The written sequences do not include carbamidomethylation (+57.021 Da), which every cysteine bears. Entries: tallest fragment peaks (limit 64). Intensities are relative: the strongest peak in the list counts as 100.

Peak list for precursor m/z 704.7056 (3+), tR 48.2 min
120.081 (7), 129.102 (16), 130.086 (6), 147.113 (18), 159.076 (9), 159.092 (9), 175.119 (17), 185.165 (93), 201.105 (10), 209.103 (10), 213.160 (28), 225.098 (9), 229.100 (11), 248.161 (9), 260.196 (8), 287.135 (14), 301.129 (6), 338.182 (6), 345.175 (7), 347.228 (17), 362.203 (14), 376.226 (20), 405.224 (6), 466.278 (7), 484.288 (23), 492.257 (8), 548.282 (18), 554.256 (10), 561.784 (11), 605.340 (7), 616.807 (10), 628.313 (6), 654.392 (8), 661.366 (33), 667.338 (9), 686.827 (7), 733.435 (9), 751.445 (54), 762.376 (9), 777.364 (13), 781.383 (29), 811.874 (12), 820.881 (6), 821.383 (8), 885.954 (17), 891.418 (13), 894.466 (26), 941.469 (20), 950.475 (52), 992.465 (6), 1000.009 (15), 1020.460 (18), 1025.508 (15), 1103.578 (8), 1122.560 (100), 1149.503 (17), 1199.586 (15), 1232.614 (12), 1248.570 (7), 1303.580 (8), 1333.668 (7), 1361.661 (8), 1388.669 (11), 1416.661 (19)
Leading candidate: LVEFTREVEEEPGIHSLK
Certainty: very high, 99%
Mods: none; Monoisotopic mass: 2111.0899 Da; Mass error: +2.4 ppm; Share of listed intensity explained: 48%; Cleavages seen: 11 of 17; Protein: Hypoxia up-regulated protein 1 (HYOU1, Q9Y4L1); Position in protein: 446-463; Order not fixed by the main ion series: F4-E9, G13-I14
Marked peaks: 120.081 [imm(F)]; 129.102 [y1-H2O]; 130.086 [y1-NH3]; 147.113 [y1]; 185.165 [a2]; 213.160 [b2]; 225.098 [internal-HS]; 260.196 [y2]; 338.182 [internal-IHS]; 347.228 [y3]; 376.226 [y7^2]; 405.224 [internal-FTR]; 466.278 [y4-H2O]; 484.288 [y4]; 492.257 [internal-PGIHS]; 605.340 [internal-PGIHSL]; 616.807 [b10^2]; 654.392 [y6]; 733.435 [y7-H2O]; 751.445 [y7]; 885.954 [y15^2]; 941.469 [y16-H2O^2]; 950.475 [y16^2]; 1000.009 [y17^2]; 1103.578 [b9]; 1232.614 [b10]; 1333.668 [a11]; 1361.661 [b11]

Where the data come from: This sample is of Homo sapiens origin. Ion dissociation was performed by HCD.